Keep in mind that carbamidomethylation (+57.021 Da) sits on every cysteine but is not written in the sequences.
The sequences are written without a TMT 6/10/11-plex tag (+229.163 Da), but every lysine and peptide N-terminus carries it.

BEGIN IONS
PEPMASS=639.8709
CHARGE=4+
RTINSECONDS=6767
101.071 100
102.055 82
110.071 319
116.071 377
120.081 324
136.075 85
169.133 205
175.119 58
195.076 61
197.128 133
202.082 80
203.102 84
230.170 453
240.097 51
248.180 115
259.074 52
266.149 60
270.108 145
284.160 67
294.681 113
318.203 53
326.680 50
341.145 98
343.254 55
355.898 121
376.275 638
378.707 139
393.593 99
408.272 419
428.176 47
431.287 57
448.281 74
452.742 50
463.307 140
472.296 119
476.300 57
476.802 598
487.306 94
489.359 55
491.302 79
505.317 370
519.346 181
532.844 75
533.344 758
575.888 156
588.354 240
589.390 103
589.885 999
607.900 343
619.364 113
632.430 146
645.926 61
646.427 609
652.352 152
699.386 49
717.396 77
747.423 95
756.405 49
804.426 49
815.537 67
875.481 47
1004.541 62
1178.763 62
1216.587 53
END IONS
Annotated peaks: 376.275 = y1, 505.317 = y2, 652.352 = y3, 326.680 = y3^2+, 343.254 = b1, 815.537 = b3, 408.272 = b3^2+, 476.802 = b4^2+, 318.203 = b4^3+, 533.344 = b5^2+, 355.898 = b5^3+, 1178.763 = b6, 589.885 = b6^2+, 393.593 = b6^3+, 646.427 = b7^2+, 431.287 = b7^3+, 487.306 = y2-H2O, 588.354 = y3-CH4SO, 294.681 = y3-CH4SO^2+, 717.396 = y4-CH4SO, 804.426 = y5-CH4SO, 169.133 = int PV-CO, 197.128 = int PV, 202.082 = int SN, 266.149 = int PVS-H2O, 284.160 = int PVS, 102.055 = Imm-E, 110.071 = Imm-H, 230.170 = intact tag
Peptide call: LKDHLLIPVSNSEM[Oxidation]EK - 99%
Mods: oxidation on M14
Formula: C105[13C]12H197N24[15N]3O33S
Calculated monoisotopic mass: 2555.4601 Da
Mass error: -2.2 ppm
Bonds covered: 9 of 15
Protein match: N(G),N(G)-dimethylarginine dimethylaminohydrolase 1 (Ddah1, Q9CWS0)
Taxon: Mus musculus

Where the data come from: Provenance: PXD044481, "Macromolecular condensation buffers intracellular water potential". The biological source of the sample is Mus musculus. Sample details: material: primary lung fibroblasts; tmt channels: control, hypoosmotic, hyperosmotic, low temperature, high temperature (duplicates) mixed in one run. The protein sample was treated with trypsin for digestion. Peptides were fragmented with HCD and the spectra were recorded on Q Exactive.